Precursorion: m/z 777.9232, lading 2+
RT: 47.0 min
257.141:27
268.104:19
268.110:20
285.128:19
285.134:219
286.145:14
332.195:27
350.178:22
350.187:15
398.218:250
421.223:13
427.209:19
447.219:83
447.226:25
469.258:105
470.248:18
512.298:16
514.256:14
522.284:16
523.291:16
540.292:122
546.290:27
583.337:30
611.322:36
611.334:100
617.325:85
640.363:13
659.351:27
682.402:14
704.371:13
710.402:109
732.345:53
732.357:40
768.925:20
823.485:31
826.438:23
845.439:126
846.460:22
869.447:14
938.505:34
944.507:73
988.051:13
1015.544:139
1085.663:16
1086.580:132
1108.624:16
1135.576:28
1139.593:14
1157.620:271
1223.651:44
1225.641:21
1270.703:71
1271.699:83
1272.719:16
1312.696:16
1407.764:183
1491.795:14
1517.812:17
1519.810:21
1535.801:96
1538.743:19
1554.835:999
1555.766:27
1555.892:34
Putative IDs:
  FHIAAAVLDAVDQGK (near certain)
Monoisotopic mass: 1553.8202 Da
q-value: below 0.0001
Peak annotations: 332.195 -> y3 | 447.219 -> y4 | 546.290 -> y5 | 617.325 -> y6 | 732.357 -> y7 | 845.439 -> y8 | 944.507 -> y9 | 1015.544 -> y10 | 1086.580 -> y11 | 1157.620 -> y12 | 1270.703 -> y13 | 1407.764 -> y14 | 704.371 -> y14²⁺ | 285.134 -> b2 | 398.218 -> b3 | 469.258 -> b4 | 540.292 -> b5 | 611.334 -> b6 | 710.402 -> b7 | 823.485 -> b8 | 938.505 -> b9 | 1108.624 -> b11 | 1223.651 -> b12 | 1139.593 -> y12-H2O | 522.284 -> b5-H2O | 257.141 -> a2 | 512.298 -> a5 | 583.337 -> a6 | 682.402 -> a7 | 768.925 -> parent-H2O²⁺ | 1554.835 -> parent | 1271.699 -> y13 isotope

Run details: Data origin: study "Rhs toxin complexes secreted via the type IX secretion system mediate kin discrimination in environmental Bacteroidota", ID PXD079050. Sample organism: Chryseobacterium nematophagum. Recorded for this sample: material: culture supernatant (secreted proteins); time: overnight culture; extract: TCA precipitation. The enzyme used for digestion was trypsin. Tandem mass spectra were obtained on timsTOF HT.